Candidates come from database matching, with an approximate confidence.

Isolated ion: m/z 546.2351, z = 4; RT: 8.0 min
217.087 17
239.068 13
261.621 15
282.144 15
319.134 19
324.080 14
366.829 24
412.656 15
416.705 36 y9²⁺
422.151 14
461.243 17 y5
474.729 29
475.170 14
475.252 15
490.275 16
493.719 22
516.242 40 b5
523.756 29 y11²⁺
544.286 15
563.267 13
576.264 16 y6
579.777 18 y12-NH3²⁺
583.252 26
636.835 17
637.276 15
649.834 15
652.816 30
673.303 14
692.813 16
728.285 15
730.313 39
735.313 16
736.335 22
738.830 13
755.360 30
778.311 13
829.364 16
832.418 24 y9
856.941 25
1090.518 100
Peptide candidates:
1. (+57.02)-KGTGDC(+57.02)SDEEVDGKADGADAK - 0.20
2. K(+57.02)GTGDC(+57.02)SDEEVDGKADGADAK - 0.05
The fragments leave the site open.
Precursor neutral mass: 2180.911 Da

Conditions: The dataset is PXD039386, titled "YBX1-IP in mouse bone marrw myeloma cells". Sample source (organism): Mus musculus. The sample: material: bone marrow myeloma cells; treatment: immunoprecipitation with anti-YBX1 antibody; extract: YBX1 immunoprecipitate, in-gel trypsin digest. Digestion was done with trypsin. The instrument in this experiment was Q Exactive HF; ions were fragmented by CID.